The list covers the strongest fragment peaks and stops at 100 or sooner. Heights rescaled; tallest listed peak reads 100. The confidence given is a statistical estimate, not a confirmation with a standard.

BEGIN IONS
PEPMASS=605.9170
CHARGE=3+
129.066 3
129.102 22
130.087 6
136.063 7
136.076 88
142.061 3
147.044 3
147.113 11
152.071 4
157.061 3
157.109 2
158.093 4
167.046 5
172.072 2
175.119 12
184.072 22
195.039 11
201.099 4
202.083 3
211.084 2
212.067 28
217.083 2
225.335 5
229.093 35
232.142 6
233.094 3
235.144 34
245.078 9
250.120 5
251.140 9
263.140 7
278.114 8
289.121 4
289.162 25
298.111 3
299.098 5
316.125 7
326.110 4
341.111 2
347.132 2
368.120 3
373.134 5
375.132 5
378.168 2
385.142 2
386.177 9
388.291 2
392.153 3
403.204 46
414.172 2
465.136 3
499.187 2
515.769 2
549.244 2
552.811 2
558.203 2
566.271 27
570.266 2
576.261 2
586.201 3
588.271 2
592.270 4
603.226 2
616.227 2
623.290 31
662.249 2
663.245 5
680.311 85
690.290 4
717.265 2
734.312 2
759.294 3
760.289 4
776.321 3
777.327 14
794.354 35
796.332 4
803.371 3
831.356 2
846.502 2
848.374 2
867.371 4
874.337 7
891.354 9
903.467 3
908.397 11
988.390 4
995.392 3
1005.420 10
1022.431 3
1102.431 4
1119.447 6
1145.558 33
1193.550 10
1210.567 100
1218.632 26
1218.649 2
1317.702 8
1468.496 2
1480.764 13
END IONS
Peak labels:
136.076  imm Y
680.311  y7
403.204  y4
794.354  y8
229.093  b2
623.290  y6
212.067  b2-NH3
566.271  y5
289.162  y3
184.072  int. NS-H2O
777.327  y8-NH3
175.119  y1
908.397  y9
1005.420  y10-NH3
386.177  y4-NH3
278.114  int. NY
316.125  b3
232.142  y2
1119.447  y11-NH3
299.098  b3-NH3
250.120  int. NY-CO
201.099  a2
158.093  y1-NH3
1022.431  y10
202.083  int. NS
172.072  int. NG
157.109  y1-H2O
549.244  y5-NH3
662.249  b6-H2O
499.187  b5-H2O
211.084  b2-H2O
385.142  b4-H2O
Proposed peptide: NNSSNYNNNNGGYNGGR
Match confidence: high
PTMs: none; Molecular formula: C70H102N28O30; Calculated monoisotopic mass: 1814.7317 Da; Matched intensity: 53%; Backbone bonds with an ion: 12 of 16; Organism: Saccharomyces cerevisiae; Measured neutral mass: 1814.729 Da; Order taken from the database: S4-N7

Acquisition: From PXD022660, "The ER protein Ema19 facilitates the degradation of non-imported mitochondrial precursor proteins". Species listed for the study: Chlamydomonas reinhardtii and Saccharomyces cerevisiae. Recorded for this sample: material: cell lysate; medium: full medium with 2% glucose; extract: GFP-Trap co-immunoprecipitation, on-bead tryptic digest. Protease for the digest: trypsin. Recorded on Q Exactive HF. Fragments with a clear isotope pattern were recalculated as singly charged ions.